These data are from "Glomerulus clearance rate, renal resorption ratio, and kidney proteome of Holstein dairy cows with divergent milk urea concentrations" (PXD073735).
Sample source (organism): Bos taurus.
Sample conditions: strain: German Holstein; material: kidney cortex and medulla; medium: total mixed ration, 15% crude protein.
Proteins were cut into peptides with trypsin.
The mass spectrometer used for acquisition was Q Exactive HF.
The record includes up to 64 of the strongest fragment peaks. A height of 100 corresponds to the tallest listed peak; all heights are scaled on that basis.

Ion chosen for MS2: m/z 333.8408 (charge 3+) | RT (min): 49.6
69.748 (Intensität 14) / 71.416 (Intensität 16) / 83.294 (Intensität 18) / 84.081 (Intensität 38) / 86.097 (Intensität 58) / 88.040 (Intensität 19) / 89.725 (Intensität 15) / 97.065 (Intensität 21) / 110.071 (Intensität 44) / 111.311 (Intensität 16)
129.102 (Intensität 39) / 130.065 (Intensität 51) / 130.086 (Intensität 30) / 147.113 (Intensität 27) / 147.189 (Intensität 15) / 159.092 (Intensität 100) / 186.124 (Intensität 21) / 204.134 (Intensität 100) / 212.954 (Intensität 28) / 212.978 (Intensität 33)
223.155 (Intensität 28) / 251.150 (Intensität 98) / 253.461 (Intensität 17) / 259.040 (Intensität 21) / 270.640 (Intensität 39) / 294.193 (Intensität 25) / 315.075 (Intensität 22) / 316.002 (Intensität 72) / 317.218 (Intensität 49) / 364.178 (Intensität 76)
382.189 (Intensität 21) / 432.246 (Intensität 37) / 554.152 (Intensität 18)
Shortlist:
  HLMWDLGK [high]
Modifications: none
Calculated mass: 998.5008 Da
Order not shown by the fragments: H1-L2
Matched peaks:
y1: 147.113
y2: 204.134
y3: 317.218
y4: 432.246
b2: 251.150
b3: 382.189
y1-H2O: 129.102
y1-NH3: 130.086
y2-H2O: 186.124
b3-H2O: 364.178
a2: 223.155
K-NH3 immonium: 84.081
L/I immonium: 86.097
D immonium: 88.040
H immonium: 110.071
W immonium: 159.092